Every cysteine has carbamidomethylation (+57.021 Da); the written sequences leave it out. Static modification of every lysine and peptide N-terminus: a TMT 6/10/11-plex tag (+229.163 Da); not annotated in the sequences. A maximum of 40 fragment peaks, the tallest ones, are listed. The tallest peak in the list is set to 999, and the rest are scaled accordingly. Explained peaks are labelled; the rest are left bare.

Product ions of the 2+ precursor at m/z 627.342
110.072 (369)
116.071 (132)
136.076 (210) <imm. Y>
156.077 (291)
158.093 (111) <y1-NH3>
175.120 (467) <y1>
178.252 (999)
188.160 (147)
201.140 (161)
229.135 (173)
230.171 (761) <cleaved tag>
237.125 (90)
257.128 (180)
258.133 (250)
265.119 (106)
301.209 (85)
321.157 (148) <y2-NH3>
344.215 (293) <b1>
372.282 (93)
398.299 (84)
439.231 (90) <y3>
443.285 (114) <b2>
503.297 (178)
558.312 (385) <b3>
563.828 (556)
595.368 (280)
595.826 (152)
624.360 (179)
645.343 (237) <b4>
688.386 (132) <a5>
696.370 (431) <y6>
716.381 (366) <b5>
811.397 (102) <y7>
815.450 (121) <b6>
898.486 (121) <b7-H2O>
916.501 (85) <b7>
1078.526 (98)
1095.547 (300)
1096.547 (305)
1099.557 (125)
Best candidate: NVDSAVTYR
Confidence in the match: almost certain
Share of listed intensity explained: 44%
Bond coverage: 8 of 8
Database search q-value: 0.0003
Source protein: Permease (Dhaf_0047, B8FY11)
Measured neutral mass: 1252.669 Da
Stretches of unproven order: none

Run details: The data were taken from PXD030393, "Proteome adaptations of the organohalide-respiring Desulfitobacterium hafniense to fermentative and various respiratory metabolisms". Taxonomy: Desulfitobacterium hafniense DCB-2. Recorded for this sample: strain: DCB-2; material: cells; extract: OFF-Gel peptide fraction; fraction: 05. Cleavage enzyme: trypsin. Instrument used: Orbitrap Fusion Lumos. Fragmentation used: HCD.